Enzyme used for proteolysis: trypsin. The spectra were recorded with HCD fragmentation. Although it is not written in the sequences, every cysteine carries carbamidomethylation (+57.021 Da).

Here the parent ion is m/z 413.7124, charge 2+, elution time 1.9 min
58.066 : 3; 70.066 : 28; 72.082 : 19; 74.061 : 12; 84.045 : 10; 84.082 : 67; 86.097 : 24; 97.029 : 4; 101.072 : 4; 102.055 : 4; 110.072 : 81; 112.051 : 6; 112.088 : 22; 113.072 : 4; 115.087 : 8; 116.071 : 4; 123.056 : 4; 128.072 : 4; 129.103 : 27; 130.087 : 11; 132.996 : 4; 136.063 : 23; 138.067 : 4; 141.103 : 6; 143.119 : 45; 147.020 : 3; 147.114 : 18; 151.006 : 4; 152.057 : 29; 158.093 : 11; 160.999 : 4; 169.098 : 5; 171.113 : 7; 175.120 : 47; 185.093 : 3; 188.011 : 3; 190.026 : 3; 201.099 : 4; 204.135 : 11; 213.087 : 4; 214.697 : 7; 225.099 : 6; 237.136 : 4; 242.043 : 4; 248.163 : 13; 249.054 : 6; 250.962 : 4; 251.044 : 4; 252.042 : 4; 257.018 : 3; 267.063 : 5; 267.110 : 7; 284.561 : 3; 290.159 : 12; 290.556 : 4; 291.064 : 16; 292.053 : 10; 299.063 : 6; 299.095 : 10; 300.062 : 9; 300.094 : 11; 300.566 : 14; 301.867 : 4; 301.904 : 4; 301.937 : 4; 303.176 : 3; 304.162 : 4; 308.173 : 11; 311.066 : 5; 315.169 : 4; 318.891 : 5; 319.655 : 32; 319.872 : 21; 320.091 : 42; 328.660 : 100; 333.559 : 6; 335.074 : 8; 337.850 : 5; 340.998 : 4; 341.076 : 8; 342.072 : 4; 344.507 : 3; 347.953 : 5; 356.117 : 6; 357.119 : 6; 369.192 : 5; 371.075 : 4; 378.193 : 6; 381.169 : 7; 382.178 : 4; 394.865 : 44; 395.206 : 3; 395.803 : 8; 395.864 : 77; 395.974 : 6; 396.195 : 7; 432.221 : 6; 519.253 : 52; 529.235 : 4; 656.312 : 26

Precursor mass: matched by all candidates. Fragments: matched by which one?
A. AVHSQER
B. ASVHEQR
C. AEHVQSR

Answer A: AVHSQER.

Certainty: confident, 99%
Explained peaks:
| m/z | ion |
|---|---|
| 175.120 | y1 |
| 304.162 | y2 |
| 432.221 | y3 |
| 519.253 | y4 |
| 656.312 | y5 |
| 328.660 | y5++ |
| 378.193 | y6++ |
| 171.113 | b2 |
| 308.173 | b3 |
| 395.206 | b4 |
| 158.093 | y1-NH3 |
| 319.655 | y5-H2O++ |
| 369.192 | y6-H2O++ |
| 290.159 | b3-H2O |
| 143.119 | a2 |
| 72.082 | imm V |
| 84.045 | imm E-H2O |
| 101.072 | imm Q |
| 102.055 | imm E |
| 110.072 | imm H |
| 112.088 | imm R-NH3 |